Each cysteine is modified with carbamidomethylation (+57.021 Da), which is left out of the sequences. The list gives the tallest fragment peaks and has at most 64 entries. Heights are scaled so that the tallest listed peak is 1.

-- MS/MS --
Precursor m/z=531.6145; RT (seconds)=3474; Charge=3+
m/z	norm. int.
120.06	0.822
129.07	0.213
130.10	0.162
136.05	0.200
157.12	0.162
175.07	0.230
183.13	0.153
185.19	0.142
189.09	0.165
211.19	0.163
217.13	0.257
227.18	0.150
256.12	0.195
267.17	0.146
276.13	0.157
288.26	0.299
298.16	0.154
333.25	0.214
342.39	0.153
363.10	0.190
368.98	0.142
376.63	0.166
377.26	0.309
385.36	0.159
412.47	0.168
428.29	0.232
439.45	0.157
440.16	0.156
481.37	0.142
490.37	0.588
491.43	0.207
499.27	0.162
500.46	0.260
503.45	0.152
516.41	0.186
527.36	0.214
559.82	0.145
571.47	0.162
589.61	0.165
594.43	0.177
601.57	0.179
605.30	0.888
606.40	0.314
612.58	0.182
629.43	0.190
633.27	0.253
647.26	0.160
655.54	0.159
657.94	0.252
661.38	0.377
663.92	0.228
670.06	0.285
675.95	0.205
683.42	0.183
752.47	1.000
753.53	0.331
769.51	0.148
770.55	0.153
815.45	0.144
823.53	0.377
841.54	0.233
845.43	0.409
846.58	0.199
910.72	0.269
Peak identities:
mz,ion
175.07,y1
276.13,y2
377.26,y3
490.37,y4
605.30,y5
752.47,y6
823.53,y7
428.29,b4
683.42,b7
342.39,b7^2
770.55,b8
841.54,b9
227.18,b2-NH3
298.16,b3-NH3
594.43,b6-H2O
412.47,y7^2 or b9-H2O^2
120.06,imm. F
606.40,y5 M+1
753.53,y6 M+1
Candidate: DKALPSASAFDLTTR
Est. probability: 0.99
Modified residues: none
Chemical formula: C69H113N19O24
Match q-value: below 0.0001
Residues the ladder does not order: D1-L4, P5-A7

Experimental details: Organism: Toxoplasma gondii. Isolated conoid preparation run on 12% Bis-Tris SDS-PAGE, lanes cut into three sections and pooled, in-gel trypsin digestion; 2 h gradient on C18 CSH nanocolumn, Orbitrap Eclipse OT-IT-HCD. Digestion of the proteins employed trypsin. For these measurements the instrument was Orbitrap Eclipse. MS2 resolution: low (0.5 m/z tolerance).